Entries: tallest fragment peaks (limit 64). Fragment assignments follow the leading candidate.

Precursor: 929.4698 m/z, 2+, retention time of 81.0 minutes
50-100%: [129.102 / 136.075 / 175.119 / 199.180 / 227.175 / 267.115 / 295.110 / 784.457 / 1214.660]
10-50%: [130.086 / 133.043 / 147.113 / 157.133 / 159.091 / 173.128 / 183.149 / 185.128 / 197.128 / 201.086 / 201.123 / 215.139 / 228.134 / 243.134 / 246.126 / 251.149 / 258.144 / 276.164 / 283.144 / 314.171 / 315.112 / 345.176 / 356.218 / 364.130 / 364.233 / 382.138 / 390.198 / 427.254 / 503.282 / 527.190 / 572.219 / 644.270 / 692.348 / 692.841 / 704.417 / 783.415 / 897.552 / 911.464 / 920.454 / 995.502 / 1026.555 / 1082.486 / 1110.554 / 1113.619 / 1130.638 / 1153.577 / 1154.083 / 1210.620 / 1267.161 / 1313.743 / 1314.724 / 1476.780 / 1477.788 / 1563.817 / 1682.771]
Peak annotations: 129.102 y1-H2O; 130.086 y1-NH3; 136.075 immonium Y; 147.113 y1; 258.144 y2-H2O; 267.115 a2; 295.110 b2; 364.130 b3-H2O; 382.138 b3; 390.198 y3; 503.282 y4; 527.190 b4-H2O; 644.270 b5; 784.457 y7; 897.552 y8; 920.454 precursor-H2O²⁺; 1113.619 y10; 1214.660 y11; 1313.743 y12; 1476.780 y13; 1477.788 y13 isotope; 1563.817 y14
Matches:
* M[Oxidation]FSYVTSELPALINEK | very high, 99%
Mods: oxidation on M1 | Elemental formula: C84H132N18O27S | Calculated mass: 1856.9230 Da | Precursor mass error: +1.1 ppm | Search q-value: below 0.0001 | Source protein: S-formylglutathione hydrolase (A0A7M7Q0H1) | Residues: 121-136 | Observed mass: 1856.925 Da | Order taken from the database: M1-F2, S7-E8, P10-L12, N14-E15

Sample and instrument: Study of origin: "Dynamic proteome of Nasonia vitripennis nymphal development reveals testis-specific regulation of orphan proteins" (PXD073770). Sampled organism(s): Nasonia vitripennis. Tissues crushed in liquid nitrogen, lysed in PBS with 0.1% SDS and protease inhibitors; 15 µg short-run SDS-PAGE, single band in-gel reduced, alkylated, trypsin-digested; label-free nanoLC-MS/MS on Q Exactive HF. Digestion of the proteins employed trypsin. Mass spectrometer used: Q Exactive HF.